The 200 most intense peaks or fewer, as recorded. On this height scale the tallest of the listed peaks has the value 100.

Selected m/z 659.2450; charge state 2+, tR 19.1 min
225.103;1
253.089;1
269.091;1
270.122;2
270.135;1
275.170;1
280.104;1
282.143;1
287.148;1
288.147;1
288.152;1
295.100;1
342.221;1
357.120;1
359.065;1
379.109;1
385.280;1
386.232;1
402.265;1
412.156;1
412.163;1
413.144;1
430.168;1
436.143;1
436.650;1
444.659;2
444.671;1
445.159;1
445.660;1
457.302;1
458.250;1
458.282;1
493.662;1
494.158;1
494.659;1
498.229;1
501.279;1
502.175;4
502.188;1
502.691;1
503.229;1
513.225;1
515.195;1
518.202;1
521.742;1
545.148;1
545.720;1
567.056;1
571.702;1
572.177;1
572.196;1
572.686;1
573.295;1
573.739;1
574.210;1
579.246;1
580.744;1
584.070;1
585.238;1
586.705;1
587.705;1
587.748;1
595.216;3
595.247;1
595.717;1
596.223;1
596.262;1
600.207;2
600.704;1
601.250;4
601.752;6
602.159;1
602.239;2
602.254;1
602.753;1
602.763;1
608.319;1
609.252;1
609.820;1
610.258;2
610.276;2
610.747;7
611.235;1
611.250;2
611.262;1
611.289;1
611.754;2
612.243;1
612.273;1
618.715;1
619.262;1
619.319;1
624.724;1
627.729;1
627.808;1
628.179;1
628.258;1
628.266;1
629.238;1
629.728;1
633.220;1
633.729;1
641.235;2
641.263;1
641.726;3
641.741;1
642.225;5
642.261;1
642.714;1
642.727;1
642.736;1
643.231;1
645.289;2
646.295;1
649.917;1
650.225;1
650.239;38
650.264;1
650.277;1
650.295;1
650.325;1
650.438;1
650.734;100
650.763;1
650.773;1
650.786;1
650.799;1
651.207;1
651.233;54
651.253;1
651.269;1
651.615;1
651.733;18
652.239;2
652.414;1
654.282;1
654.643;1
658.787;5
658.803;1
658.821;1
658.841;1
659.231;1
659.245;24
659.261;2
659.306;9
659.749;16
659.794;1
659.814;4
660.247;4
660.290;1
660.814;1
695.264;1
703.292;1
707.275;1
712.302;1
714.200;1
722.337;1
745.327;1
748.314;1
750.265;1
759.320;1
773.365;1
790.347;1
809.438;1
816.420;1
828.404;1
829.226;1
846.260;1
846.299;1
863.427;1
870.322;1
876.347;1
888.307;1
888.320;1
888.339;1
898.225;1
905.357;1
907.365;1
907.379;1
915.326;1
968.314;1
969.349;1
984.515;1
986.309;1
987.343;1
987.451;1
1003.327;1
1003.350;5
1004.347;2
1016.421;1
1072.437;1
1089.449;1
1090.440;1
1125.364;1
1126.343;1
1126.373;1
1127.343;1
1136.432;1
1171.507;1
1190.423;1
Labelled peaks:
287.148 → a2
288.152 → a2+i
359.065 → int(DY[Phospho])
412.163 → b3-H2O
413.144 → b3-NH3
430.168 → b3
436.143 → y5-NH3(2+)
444.659 → y5(2+)
445.159 → y5(2+)+i
493.662 → y6-NH3(2+)
502.175 → y6(2+)
572.196 → b7(2+)
586.705 → y7-NH3(2+)
595.216 → y7(2+)
595.717 → y7(2+)+i
596.223 → y7(2+)+2i
610.258 → precursor-H3PO4(2+)
628.258 → y4-NH3
645.289 → y4
646.295 → y4+i
650.239 → precursor-H2O(2+)
650.734 → precursor-NH3(2+)
659.245 → precursor(2+)
659.749 → precursor(2+)+i
660.247 → precursor(2+)+2i
714.200 → int(Y[Phospho]Y[Phospho]AR)
888.307 → y5
898.225 → b5-H2O
986.309 → y6-NH3
1003.350 → y6
1004.347 → y6+i
1125.364 → b7-H2O
1126.343 → b7-NH3
1126.373 → b7-H2O+i
Match: QWDY[Phospho]Y[Phospho]ARR
Estimated probability: 99%
Precursor error: +1.1 ppm; Intensity explained: 50%; Bonds covered: 5 of 7; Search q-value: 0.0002; Protein match: Pre-mRNA 3'-end-processing factor FIP1 (FIP1L1, Q6UN15); Protein's organism: Homo sapiens

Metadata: The sample material stems from Homo sapiens. Sample details: strain: HEK293T; material: cell lysate; extract: TiO2 phosphopeptide enrichment. Peptides were produced with trypsin as the protease.